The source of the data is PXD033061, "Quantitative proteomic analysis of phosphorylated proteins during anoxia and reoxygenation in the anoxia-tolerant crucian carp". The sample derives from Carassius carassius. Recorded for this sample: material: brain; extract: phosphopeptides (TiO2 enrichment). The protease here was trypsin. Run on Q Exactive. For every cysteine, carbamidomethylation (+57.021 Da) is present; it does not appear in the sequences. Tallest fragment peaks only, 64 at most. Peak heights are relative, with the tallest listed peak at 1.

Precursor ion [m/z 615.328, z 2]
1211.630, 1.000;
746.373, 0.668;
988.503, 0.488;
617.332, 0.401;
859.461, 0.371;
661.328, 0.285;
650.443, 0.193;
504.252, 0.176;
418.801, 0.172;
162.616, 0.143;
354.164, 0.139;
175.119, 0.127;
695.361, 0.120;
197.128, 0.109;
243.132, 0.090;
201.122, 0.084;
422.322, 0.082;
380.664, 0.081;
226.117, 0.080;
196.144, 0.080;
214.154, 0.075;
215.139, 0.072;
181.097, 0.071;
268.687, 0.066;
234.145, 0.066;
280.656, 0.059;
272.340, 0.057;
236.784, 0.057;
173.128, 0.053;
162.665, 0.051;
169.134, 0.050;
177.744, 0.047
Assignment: QLELELNNTR, probability 0.99
Elemental formula: C51H88N16O19
Monoisotopic mass: 1228.6412 Da
Intensity explained: 46%
Observed mass: 1228.641 Da
Order not fixed by the main ion series: Q1-L2, N7-T9
Peaks accounted for:
- y1, 175.119
- a2, 214.154
- internal LE-CO, 215.139
- internal LE, 243.132
- b3-NH3, 354.164
- y4, 504.252
- y5, 617.332
- y6, 746.373
- y7, 859.461
- y8, 988.503